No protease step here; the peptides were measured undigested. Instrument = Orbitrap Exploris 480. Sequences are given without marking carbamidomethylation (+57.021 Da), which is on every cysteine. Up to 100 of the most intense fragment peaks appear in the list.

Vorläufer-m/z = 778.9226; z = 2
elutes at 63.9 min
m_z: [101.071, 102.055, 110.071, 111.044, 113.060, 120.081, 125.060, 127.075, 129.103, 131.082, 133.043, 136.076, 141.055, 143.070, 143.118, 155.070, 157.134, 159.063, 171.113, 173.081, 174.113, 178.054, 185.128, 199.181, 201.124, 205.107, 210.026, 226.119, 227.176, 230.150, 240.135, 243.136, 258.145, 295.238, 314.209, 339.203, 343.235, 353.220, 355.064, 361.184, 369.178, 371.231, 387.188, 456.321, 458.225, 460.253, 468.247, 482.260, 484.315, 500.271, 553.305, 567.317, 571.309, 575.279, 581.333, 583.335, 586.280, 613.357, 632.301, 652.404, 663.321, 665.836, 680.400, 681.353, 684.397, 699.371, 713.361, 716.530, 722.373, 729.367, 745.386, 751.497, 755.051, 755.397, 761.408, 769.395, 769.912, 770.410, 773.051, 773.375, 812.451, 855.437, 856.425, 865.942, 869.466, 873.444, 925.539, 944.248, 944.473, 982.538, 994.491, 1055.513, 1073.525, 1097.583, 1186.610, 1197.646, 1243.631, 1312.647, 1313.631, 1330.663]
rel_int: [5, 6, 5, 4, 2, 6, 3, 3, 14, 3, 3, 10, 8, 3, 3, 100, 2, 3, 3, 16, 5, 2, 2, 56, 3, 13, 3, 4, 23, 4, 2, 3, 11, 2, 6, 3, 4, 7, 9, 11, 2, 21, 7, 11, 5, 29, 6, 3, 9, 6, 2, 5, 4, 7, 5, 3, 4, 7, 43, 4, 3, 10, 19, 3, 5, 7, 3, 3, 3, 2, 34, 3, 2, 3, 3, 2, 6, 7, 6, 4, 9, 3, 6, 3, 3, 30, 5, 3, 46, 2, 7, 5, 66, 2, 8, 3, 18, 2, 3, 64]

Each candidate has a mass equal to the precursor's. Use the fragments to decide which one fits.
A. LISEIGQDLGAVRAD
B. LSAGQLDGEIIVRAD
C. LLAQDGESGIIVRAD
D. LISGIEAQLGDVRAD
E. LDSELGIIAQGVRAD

LISGIEAQLGDVRAD, option D. Looking at matched b and y ions, we get 12 for A, 5 for B, 7 for C, 22 for D and 4 for E.

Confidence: 0.99
Interpreted peaks: 361.184 [y3] | 460.253 [y4] | 575.279 [y5] | 632.301 [y6] | 745.386 [y7] | 873.444 [y8] | 944.473 [y9] | 1073.525 [y10] | 1186.610 [y11] | 1243.631 [y12] | 1330.663 [y13] | 665.836 [y13++] | 722.373 [y14++] | 227.176 [b2] | 314.209 [b3] | 371.231 [b4] | 484.315 [b5] | 613.357 [b6] | 684.397 [b7] | 812.451 [b8] | 925.539 [b9] | 1097.583 [b11] | 855.437 [y8-H2O] | 856.425 [y8-NH3] | 1055.513 [y10-H2O] | 1312.647 [y13-H2O] | 1313.631 [y13-NH3] | 353.220 [b4-H2O] | 199.181 [a2] | 343.235 [a4] | 456.321 [a5] | 769.912 [precursor-H2O++] | 770.410 [precursor-NH3++] | 143.118 [int. GI-CO] | 171.113 [int. GI] | 201.124 [int. IS] | 240.135 [int. ISG-H2O] | 243.136 [int. IE] | 258.145 [int. ISG] | 387.188 [int. SGIE] | 101.071 [Imm-Q] | 102.055 [Imm-E]